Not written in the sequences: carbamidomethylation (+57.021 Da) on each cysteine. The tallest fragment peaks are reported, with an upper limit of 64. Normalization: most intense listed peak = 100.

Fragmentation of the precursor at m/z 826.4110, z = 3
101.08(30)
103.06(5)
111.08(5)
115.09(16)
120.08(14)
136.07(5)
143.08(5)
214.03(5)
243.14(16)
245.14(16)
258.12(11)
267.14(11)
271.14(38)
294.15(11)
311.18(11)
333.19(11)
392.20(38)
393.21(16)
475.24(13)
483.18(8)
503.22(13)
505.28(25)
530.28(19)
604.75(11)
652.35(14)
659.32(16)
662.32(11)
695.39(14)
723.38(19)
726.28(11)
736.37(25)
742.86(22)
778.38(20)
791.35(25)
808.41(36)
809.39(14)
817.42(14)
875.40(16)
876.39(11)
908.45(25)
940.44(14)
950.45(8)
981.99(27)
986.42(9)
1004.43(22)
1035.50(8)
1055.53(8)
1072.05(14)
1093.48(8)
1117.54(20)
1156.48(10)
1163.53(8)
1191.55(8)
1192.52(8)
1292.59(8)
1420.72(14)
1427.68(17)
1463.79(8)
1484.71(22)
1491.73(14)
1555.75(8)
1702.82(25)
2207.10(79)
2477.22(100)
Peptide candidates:
* AAQPFFLFAGPNVIESEEHVM[+15.9949]K: high
Modifications: oxidation on M21 | Mass error: +0.6 ppm | Explained intensity: 60% | Cleavages seen: 16 of 21 | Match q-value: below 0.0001 | Observed mass: 2476.211 Da
Explained peaks: 294.15 -> y2, 393.21 -> y3, 530.28 -> y4, 659.32 -> y5, 875.40 -> y7, 1004.43 -> y8, 1117.54 -> y9, 1427.68 -> y12, 1484.71 -> y13, 742.86 -> y13++, 1555.75 -> y14, 778.38 -> y14++, 1702.82 -> y15, 908.45 -> y16++, 981.99 -> y17++, 1055.53 -> y18++, 2207.10 -> y19, 736.37 -> y19+++, 143.08 -> b2, 271.14 -> b3, 662.32 -> b6, 940.44 -> y8-CH4SO, 986.42 -> y8-H2O, 2477.22 -> precursor, 392.20 -> int(PFF), 505.28 -> int(PFFL), 652.35 -> int(PFFLF), 120.08 -> immonium F

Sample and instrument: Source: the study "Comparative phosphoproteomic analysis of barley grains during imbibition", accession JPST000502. The sample: organism: Hordeum vulgare; strain: Golden Promise; material: embryo; extract: phosphopeptide enrichment (HAMMOC, titania). The digest was prepared with trypsin. Acquired on TripleTOF 5600.